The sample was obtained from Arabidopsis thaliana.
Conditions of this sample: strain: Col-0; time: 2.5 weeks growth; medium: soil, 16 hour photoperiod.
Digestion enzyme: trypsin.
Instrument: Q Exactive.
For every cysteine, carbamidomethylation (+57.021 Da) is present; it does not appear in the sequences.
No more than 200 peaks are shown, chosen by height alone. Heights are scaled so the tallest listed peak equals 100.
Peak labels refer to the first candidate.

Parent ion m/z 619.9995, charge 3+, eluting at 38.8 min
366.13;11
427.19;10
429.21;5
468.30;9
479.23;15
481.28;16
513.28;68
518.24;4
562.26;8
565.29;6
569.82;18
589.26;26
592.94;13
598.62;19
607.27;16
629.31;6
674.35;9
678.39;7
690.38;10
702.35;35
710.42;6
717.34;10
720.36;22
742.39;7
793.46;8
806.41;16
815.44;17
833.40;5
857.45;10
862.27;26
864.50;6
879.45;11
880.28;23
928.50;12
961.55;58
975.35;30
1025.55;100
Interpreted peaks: 366.13 int. SDY, 427.19 b4-NH3+, 481.28 y9-CH4SO++, 513.28 y9++, 569.82 y10++, 589.26 b5-H2O+, 607.27 b5+, 702.35 b6-H2O+, 710.42 y6+, 720.36 b6+, 793.46 y7-CH4SO+, 815.44 b7-H2O+, 857.45 y7+, 864.50 y8-CH4SO+, 928.50 y8+, 961.55 y9-CH4SO+, 1025.55 y9+
Peptide call: QLSDYIIPAM(+15.99)LEALHK
Assignment confidence: fairly high, 90%
Alternatives: none found
Modifications: oxidation on M10 | Formula: C84H136N20O25S | Precursor mass error: +3.3 ppm | Intensity explained: 65% | Backbone bonds with an ion: 6 of 15 | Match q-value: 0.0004 | Measured neutral mass: 1856.977 Da | Order taken from the database: Q1-Y5, L11-K16